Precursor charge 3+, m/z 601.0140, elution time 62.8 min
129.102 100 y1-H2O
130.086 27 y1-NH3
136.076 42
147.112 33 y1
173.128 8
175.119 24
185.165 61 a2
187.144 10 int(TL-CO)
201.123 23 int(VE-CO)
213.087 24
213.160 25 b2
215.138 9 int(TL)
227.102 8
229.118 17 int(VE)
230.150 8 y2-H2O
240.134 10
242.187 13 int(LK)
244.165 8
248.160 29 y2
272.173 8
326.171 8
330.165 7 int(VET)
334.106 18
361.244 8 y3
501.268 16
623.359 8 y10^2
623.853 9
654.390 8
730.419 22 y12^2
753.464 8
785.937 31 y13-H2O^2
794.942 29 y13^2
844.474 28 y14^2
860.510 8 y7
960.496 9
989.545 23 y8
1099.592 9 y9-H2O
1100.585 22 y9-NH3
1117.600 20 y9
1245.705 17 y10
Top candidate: IVETLKQEKEELLTK, 99%
Calculated monoisotopic mass: 1800.0244 Da
Precursor mass error: -2.4 ppm
Bonds covered: 10 of 14
Residues whose order the peaks leave open: T4-L5, K9-L12

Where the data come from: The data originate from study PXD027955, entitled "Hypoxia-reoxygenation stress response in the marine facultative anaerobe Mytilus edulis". The sample was obtained from Mytilus edulis. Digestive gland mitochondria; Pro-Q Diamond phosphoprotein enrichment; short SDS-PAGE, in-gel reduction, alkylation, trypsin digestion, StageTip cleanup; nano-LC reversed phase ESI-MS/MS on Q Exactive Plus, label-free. The protease used was trypsin.